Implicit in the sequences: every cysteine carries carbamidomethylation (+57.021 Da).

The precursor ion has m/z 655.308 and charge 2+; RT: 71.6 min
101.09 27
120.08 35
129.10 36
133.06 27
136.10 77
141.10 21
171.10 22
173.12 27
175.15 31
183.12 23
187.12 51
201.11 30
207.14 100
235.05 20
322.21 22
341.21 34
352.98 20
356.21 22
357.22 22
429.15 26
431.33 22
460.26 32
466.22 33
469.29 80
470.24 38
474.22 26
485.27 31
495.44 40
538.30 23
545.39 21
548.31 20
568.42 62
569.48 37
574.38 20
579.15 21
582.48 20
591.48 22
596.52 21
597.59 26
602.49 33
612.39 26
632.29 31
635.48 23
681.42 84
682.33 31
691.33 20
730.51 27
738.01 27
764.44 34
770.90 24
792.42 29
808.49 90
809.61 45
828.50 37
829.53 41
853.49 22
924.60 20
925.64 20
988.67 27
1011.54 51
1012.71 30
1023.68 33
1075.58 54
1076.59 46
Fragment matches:
| m/z | ion |
|---|---|
| 175.15 | y1 +R |
| 469.29 | y3 +FF |
| 568.42 | y4 +V |
| 681.42 | y5 +L |
| 341.21 | y5++ |
| 828.50 | y6 +M[Oxidation] |
| 1075.58 | y8 +SC |
| 538.30 | y8++ |
| 235.05 | b2 +AY |
| 207.14 | a2 |
| 322.21 | b3 or y2 |
| 120.08 | imm F |
| 136.10 | imm Y |
| 682.33 | y5 isotope |
| 1076.59 | y8 isotope |
Candidate peptides:
1. AYSCM[Oxidation]LVFFR (99%)
Molecular formula: C60H88N14O15S2
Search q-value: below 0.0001
Source protein: Adaptin n terminal region domain-containing protein (TGME49_221940, S8GJK1)
Measured neutral mass: 1308.601 Da
Order taken from the database: A1-Y2, S3-C4

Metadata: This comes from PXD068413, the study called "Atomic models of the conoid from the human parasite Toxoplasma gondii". The sample was obtained from Toxoplasma gondii. Digestion was done with trypsin. Instrument | Orbitrap Eclipse. Fragment masses are of low resolution, good to about 0.5 m/z.